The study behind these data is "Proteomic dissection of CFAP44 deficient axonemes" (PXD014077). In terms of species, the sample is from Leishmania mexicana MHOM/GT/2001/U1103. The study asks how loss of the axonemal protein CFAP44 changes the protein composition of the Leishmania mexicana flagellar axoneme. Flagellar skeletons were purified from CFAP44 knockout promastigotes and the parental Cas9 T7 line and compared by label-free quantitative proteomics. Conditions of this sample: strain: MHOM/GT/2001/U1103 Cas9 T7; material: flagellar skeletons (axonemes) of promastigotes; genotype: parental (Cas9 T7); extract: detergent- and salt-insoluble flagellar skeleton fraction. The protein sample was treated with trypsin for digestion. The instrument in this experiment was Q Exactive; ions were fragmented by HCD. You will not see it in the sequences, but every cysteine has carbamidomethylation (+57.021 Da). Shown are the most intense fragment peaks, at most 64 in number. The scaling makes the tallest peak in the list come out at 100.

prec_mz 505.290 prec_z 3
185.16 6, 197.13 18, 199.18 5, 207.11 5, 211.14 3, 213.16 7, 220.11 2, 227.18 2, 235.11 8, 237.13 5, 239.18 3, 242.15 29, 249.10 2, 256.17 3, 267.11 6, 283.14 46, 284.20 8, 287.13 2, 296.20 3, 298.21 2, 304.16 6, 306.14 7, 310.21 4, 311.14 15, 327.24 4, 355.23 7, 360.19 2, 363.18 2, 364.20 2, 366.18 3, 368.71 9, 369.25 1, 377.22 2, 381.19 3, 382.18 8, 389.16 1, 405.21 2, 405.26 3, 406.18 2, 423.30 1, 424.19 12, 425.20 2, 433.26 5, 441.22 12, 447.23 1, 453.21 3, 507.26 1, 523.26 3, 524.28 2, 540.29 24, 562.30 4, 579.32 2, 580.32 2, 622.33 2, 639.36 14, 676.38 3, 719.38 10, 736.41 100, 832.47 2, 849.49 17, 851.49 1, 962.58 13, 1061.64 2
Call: FYAAVLLPVVHER - 99%
Chemical formula: C73H112N18O17
Calculated mass: 1512.8453 Da
Explained intensity: 91%
Cleavages seen: 10 of 12
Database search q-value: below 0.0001
Protein's organism: Leishmania mexicana
Precursor neutral mass: 1512.848 Da
Order not fixed by the main ion series: F1-Y2, E12-R13
Interpreted peaks:
185.16 6 = int VL-CO, 197.13 18 = int PV, 199.18 5 = int LL-CO, 207.11 5 = int YA-CO, 211.14 3 = int LP, 213.16 7 = int VL, 220.11 2 = unassigned, 227.18 2 = int LL, 235.11 8 = int YA, 237.13 5 = int VH, 239.18 3 = unassigned, 242.15 29 = int AAV, 249.10 2 = int HE-H2O, 256.17 3 = unassigned, 267.11 6 = int HE, 283.14 46 = a2, 284.20 8 = int AVL, 287.13 2 = y2-NH3, 296.20 3 = int PVV, 298.21 2 = unassigned, 304.16 6 = y2, 306.14 7 = int YAA, 310.21 4 = int LPV, 311.14 15 = b2, 327.24 4 = unassigned, 355.23 7 = int AAVL, 360.19 2 = y6-NH3++, 363.18 2 = unassigned, 364.20 2 = unassigned, 366.18 3 = int VHE, 368.71 9 = y6++, 369.25 1 = unassigned, 377.22 2 = unassigned, 381.19 3 = unassigned, 382.18 8 = b3, 389.16 1 = unassigned, 405.21 2 = int YAAV, 405.26 3 = unassigned, 406.18 2 = unassigned, 423.30 1 = int VLLP, 424.19 12 = y3-NH3, 425.20 2 = unassigned, 433.26 5 = int PVVH, 441.22 12 = y3, 447.23 1 = unassigned, 453.21 3 = b4, 507.26 1 = unassigned, 523.26 3 = y4-NH3, 524.28 2 = unassigned, 540.29 24 = y4, 562.30 4 = int PVVHE, 579.32 2 = unassigned, 580.32 2 = unassigned, 622.33 2 = y5-NH3, 639.36 14 = y5, 676.38 3 = unassigned, 719.38 10 = y6-NH3, 736.41 100 = y6, 832.47 2 = y7-NH3, 849.49 17 = y7, 851.49 1 = unassigned, 962.58 13 = y8, 1061.64 2 = y9